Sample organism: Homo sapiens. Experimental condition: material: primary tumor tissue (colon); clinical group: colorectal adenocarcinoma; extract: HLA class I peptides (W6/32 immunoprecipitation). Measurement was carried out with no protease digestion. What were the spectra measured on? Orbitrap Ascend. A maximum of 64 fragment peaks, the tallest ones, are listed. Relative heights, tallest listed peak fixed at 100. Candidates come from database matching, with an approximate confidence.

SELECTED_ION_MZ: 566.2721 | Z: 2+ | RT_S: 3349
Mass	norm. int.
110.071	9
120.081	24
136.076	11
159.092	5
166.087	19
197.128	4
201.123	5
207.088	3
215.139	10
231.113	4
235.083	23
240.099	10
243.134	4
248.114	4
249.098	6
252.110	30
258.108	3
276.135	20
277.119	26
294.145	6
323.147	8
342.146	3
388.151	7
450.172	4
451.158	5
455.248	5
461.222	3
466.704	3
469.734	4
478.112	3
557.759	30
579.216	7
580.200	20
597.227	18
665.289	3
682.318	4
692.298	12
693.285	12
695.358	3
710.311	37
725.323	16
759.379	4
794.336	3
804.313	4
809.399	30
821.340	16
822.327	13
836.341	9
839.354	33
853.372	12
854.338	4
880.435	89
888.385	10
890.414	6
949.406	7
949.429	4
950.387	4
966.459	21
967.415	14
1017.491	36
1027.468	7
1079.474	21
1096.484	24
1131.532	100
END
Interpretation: NHANERMLF, 99%
PTMs: none
Molecular formula: C48H74N16O14S
Calculated mass: 1130.5291 Da
Precursor mass error: +0.5 ppm
Backbone bonds with an ion: 6 of 8
From protein: Poly [ADP-ribose] polymerase tankyrase-2 (TNKS2, Q9H2K2)
Location: 1022-1030
Protein's organism: Homo sapiens
Fragment assignments: H immonium = 110.071, F immonium = 120.081, y1 = 166.087, b2-NH3 = 235.083, b2 = 252.110, b3 = 323.147, prec-NH3^2 = 557.759, y5 = 695.358, y6 = 809.399, b7-NH3 = 836.341, b7 = 853.372, y7 = 880.435, b8-NH3 = 949.429, b8 = 966.459, y8 = 1017.491, prec = 1131.532
Probably co-isolated: QHSDELEQF (2+), giving y2 = 294.145, b5 = 597.227, b6 = 710.311, b7 = 839.354, b8 = 967.415